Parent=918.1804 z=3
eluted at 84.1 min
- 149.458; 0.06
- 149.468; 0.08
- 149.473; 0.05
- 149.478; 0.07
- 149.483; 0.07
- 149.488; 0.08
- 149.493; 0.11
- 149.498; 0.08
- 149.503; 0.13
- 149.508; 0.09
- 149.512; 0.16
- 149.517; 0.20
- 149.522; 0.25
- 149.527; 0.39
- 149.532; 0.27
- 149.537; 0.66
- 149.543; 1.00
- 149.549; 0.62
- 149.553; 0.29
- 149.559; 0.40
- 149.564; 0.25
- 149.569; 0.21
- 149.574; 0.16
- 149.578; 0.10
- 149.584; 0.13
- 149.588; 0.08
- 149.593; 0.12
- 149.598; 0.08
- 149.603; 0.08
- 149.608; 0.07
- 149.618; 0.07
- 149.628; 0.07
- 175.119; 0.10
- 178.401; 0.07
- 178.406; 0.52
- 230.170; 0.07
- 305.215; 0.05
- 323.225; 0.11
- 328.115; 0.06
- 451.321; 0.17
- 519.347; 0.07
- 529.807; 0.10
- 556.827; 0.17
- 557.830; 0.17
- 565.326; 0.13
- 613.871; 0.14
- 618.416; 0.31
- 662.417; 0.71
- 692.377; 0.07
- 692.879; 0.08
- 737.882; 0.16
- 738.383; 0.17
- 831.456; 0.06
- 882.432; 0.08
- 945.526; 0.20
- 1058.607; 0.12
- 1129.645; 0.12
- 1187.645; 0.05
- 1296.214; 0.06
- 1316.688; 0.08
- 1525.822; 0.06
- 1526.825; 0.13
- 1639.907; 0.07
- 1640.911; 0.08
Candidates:
- [TMTpro]-LTVPDDIAANC[Carbamidomethyl]IYLNIPNK[TMTpro] [90%]
Formula: C111[13C]14H204N26[15N]4O36S
Monoisotopic mass: 2751.5126 Da
Precursor error: +2.4 ppm
Intensity explained: 16%
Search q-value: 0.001
Source protein: N(G),N(G)-dimethylarginine dimethylaminohydrolase 1 (DDAH1, O94760)
Protein positions: 212-230
Species: Homo sapiens
Neutral mass: 2751.519 Da
Peak labels: 305.22 intact tag, 451.32 y1, 519.35 b2, 618.42 b3, 662.42 y3, 945.53 b6, 1058.61 b7, 1129.65 b8

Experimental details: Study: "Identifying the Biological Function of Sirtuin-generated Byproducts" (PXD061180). Species: Homo sapiens. Experimental condition: strain: HCT116; material: cell lysate; extract: soluble fraction after 48-58 °C heat gradient; multiplexed treatments: water control, O-acetyl-ADP-ribose, ADP-ribose, nicotinamide, NAD, AMP (1 mM each). Digest: trypsin. Which instrument and fragmentation? Orbitrap Fusion Lumos and HCD.